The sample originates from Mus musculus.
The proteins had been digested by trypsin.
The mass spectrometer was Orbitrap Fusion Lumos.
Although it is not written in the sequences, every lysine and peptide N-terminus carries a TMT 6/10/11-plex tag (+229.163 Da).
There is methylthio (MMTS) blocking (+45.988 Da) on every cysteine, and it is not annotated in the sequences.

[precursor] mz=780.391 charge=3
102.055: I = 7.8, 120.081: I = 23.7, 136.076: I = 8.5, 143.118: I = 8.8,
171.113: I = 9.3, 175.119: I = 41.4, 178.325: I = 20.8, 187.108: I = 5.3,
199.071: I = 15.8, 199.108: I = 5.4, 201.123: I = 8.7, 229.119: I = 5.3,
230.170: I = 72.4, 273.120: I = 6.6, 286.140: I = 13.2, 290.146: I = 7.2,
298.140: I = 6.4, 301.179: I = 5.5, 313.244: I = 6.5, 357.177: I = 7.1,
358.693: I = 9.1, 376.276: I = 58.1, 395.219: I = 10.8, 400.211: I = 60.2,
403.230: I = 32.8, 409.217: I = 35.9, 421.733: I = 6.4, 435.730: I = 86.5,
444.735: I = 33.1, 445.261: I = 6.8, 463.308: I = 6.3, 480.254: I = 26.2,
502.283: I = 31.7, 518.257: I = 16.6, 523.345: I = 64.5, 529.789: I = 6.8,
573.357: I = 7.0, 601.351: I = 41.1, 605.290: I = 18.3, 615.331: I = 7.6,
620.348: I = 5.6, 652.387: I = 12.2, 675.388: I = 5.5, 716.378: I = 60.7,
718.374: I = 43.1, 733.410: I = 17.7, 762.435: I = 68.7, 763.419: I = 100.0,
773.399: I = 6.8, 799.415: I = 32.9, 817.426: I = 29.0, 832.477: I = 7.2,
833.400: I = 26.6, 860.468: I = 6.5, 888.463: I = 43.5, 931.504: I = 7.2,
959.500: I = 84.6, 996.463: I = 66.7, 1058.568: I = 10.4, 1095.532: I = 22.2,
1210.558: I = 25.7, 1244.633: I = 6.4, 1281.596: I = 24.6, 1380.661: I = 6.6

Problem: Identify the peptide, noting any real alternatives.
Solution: GTGGVDTAAVADVYDISN[Deamidated]IDR 0.99

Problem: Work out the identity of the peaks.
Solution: 136.076 immonium Y, 143.118 internal AV-CO, 171.113 internal AV, 175.119 y1, 201.123 internal IS, 229.119 internal DI, 230.170 intact tag, 273.120 y2-NH3, 286.140 internal VAD, 290.146 y2, 357.177 internal AVAD, 403.230 y3, 445.261 b3, 502.283 b4, 518.257 y4, 573.357 a5, 601.351 b5, 605.290 y5, 716.378 b6, 718.374 y6, 799.415 b7-H2O, 817.426 b7, 833.400 y7, 860.468 a8, 888.463 b8, 931.504 a9, 959.500 b9, 996.463 y8, 1058.568 b10, 1095.532 y9, 1210.558 y10, 1244.633 b12, 1281.596 y11, 1380.661 y12